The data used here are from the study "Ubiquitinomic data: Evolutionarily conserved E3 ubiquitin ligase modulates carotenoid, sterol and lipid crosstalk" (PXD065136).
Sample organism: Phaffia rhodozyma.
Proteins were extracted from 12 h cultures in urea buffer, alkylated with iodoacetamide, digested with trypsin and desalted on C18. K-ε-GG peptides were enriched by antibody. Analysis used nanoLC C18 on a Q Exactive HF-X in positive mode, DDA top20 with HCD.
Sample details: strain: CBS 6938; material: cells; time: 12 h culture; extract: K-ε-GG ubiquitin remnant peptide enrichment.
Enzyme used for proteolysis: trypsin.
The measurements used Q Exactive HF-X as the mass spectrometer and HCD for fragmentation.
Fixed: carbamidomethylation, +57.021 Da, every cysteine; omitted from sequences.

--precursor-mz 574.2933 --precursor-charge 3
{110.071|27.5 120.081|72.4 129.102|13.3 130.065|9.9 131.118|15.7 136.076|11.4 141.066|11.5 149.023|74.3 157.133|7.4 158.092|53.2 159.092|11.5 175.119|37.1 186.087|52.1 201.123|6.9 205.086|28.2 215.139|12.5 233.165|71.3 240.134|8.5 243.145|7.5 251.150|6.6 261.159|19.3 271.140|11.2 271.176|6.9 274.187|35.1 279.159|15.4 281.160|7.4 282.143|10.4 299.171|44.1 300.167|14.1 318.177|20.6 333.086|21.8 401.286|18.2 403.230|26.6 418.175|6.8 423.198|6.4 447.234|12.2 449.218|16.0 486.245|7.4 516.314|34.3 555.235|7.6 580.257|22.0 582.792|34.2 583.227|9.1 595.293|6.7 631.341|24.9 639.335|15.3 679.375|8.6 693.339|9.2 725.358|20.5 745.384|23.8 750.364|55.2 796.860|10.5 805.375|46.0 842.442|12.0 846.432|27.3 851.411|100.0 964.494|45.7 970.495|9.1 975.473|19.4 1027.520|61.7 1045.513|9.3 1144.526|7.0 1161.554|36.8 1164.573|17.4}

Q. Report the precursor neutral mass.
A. Neutral mass: 1719.858 Da; formula: (m/z − 1.00728) × 3.

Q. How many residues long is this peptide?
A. Residue count: 13.

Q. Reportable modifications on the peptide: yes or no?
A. Yes, namely a diglycine remnant of ubiquitin on K4.

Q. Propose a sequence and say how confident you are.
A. LFGK[GG]WETNDIEVR
Posterior probability: 99%
Other possibilities: nothing close

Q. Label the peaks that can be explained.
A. {"120.081": "immonium F", "158.092": "y1-NH3", "159.092": "immonium W", "175.119": "y1", "233.165": "a2", "261.159": "b2", "274.187": "y2", "403.230": "y3", "447.234": "internal FGK[GG]", "486.245": "internal GK[GG]W", "516.314": "y4", "631.341": "y5", "693.339": "y10-H2O²⁺", "745.384": "y6", "846.432": "y7", "975.473": "y8", "1144.526": "y9-NH3", "1161.554": "y9"}
Probable co-eluting peptide: NALTGLMMGGGK/2 at m/z 575.29, with b2 186.087, b3 299.171, y4 318.177, y5 449.218, y6 580.257, y8 750.364, y9 851.411, y10 964.494